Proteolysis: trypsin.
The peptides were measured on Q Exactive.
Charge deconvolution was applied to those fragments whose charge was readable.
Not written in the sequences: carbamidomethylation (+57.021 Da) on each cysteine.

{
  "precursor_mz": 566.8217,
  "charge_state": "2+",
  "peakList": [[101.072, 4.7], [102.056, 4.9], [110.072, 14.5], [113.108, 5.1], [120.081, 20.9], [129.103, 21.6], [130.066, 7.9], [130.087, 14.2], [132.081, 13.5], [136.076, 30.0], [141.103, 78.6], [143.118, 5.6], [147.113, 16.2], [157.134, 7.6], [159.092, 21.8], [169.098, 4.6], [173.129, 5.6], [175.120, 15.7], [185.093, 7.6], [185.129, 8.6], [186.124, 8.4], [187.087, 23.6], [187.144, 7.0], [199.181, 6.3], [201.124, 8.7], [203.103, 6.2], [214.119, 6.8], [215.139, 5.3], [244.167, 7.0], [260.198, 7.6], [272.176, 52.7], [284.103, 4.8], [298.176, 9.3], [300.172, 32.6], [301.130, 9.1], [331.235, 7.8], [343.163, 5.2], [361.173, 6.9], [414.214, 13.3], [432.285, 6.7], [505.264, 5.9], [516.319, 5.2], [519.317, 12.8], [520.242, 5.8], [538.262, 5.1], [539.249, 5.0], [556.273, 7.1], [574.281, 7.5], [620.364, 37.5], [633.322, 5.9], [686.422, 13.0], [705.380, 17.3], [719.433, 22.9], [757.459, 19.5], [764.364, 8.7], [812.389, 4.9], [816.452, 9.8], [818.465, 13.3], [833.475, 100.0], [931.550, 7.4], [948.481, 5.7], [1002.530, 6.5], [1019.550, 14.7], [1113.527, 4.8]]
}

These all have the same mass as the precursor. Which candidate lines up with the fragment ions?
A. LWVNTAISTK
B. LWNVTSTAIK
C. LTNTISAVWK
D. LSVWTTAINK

Choice B, LWNVTSTAIK.

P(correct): 99%
Fragment matches: 833.475: y8, 272.176: a2, 620.364: y6, 300.172: b2, 719.433: y7, 159.092: W immonium, 129.103: y1-H2O, 147.113: y1, 1019.550: y9, 130.087: y1-NH3, 414.214: b3, 519.317: y5, 816.452: y8-NH3, 301.130: internal WN, 201.124: internal VT, 185.129: internal AI, 186.124: internal NV-CO, 331.235: y3, 260.198: y2, 157.134: internal AI-CO, 361.173: internal TSTA, 214.119: internal NV, 432.285: y4, 1002.530: y9-NH3, 173.129: internal VT-CO